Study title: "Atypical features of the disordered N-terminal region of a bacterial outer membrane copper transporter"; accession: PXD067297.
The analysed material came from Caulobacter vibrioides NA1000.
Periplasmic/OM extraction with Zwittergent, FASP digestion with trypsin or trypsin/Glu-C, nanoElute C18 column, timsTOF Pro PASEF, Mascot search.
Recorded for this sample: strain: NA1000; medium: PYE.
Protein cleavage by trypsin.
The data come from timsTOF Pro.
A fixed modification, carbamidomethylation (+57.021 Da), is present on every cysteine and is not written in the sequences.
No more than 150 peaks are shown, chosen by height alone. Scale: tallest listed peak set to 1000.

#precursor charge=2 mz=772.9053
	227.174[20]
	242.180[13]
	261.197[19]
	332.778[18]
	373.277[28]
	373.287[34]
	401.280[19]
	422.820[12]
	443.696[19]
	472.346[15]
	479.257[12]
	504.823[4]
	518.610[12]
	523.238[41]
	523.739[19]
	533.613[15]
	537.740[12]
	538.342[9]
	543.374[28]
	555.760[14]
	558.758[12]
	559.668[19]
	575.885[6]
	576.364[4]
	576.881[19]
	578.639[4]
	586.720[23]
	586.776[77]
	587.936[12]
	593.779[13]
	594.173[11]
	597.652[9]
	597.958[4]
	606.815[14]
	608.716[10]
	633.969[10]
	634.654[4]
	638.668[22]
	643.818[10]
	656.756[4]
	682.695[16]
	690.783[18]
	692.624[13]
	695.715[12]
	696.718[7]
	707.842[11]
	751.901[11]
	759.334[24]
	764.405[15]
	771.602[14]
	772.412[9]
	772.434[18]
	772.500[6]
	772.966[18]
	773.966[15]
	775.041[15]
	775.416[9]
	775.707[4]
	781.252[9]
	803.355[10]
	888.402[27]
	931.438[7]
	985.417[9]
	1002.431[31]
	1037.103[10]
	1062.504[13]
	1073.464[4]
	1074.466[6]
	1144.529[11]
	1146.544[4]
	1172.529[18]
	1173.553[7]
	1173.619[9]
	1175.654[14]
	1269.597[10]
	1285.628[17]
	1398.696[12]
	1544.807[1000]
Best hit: LRVDCDQDAVLLK
Chance of being right: 85%
Chemical formula: C65H113N19O22S
Precursor error: -4.4 ppm
Intensity explained: 62%
Precursor neutral mass: 1543.796 Da
Order taken from the database: L1-D6, Q7-D8
Fragment assignments:
- parent, 1544.81
- b10++, 586.78
- b8, 1002.43
- y3, 373.28
- y5, 543.37
- b6, 759.33
- b10, 1172.53
- b11, 1285.63
- y4, 472.35
- parent-NH3++, 764.41
- b12, 1398.70
- a10, 1144.53
- y12-NH3++, 707.84
- b8-NH3, 985.42
- b9, 1073.46